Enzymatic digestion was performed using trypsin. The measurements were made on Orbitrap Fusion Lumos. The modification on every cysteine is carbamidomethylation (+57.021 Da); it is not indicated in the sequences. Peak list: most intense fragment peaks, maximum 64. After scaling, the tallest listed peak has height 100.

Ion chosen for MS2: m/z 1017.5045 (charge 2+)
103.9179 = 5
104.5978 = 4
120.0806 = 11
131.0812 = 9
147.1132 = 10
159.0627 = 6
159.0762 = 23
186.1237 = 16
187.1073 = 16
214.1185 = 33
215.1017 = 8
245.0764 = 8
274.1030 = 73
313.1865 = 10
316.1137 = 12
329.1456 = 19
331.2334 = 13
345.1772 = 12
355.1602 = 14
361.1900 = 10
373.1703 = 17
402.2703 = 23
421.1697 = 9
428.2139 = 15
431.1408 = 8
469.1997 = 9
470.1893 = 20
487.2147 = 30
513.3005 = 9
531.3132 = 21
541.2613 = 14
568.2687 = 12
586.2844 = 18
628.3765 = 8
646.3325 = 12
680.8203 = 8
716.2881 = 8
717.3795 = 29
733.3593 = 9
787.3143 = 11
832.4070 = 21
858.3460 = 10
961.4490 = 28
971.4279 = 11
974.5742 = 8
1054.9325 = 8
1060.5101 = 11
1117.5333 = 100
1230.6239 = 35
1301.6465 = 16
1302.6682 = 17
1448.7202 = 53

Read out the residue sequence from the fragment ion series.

At charge 2+, a precursor m/z of 1017.5045 gives a neutral mass of 2032.994 Da.

Start at 19.018 (water plus a proton) and follow the y series from the C-terminus:
y1 147.1132: +128.0954 = K
y3 331.2334: +184.1202 = possibly A + L/I (order not shown)
y4 402.2703: +71.0369 = A
y5 531.3132: +129.0429 = E
y6 646.3325: +115.0193 = D
y7 717.3795: +71.0470 = A
y8 832.4070: +115.0275 = D
y9 961.4490: +129.0420 = E
y10 1060.5101: +99.0611 = V
y11 1117.5333: +57.0232 = G
y12 1230.6239: +113.0906 = L/I
y13 1301.6465: +71.0226 = A
y14 1448.7202: +147.0737 = F
Last y -> MH+ (whole peptide): 585.28 = a gap, not read here

The b series goes from the N-terminus, and its starting value is a proton (1.007):
b2 159.0762: +158.0689 = possibly A + S, or G + T (order not shown)
b3 274.1030: +115.0268 = D
b4 373.1703: +99.0673 = V
b5 487.2147: +114.0444 = N
b6 586.2844: +99.0697 = V
b7 733.3593: +147.0749 = F

Putting the steps together: <gap 158.0689>DVNVFALGVEDADEA<gap 184.1202>K. This is not a full sequence. Read L as L or I.

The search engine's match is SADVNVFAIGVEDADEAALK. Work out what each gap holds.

Gap 158.0689 -> SA (158.069)
Gap 184.1202 -> AL (184.121)
The peptide's calculated mass is 2032.995 Da.

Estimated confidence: 99%
Peak assignments:
| m/z | ion |
|---|---|
| 120.08 | immonium F |
| 131.08 | a(2) |
| 147.11 | y(1) |
| 159.08 | b(2) |
| 186.12 | internal-VN-28 |
| 187.11 | internal-DV-28 |
| 214.12 | internal-VN |
| 215.10 | internal-DV |
| 245.08 | internal-ED |
| 274.10 | b(3) |
| 313.19 | internal-VNV |
| 316.11 | internal-EDA |
| 329.15 | internal-DVN |
| 331.23 | y(3) |
| 345.18 | a(4) |
| 355.16 | b(4)-18 |
| 373.17 | b(4) |
| 402.27 | y(4) |
| 428.21 | internal-DVNV |
| 431.14 | internal-EDAD |
| 469.20 | b(5)-18 |
| 470.19 | b(5)-17 |
| 487.21 | b(5) |
| 513.30 | y(5)-18 |
| 531.31 | y(5) |
| 568.27 | b(6)-18 |
| 586.28 | b(6) |
| 646.33 | y(6) |
| 717.38 | y(7) |
| 733.36 | b(7) |
| 832.41 | y(8) |
| 961.45 | y(9) |
| 1060.51 | y(10) |
| 1117.53 | y(11) |
| 1230.62 | y(12) |
| 1301.65 | y(13) |
| 1448.72 | y(14) |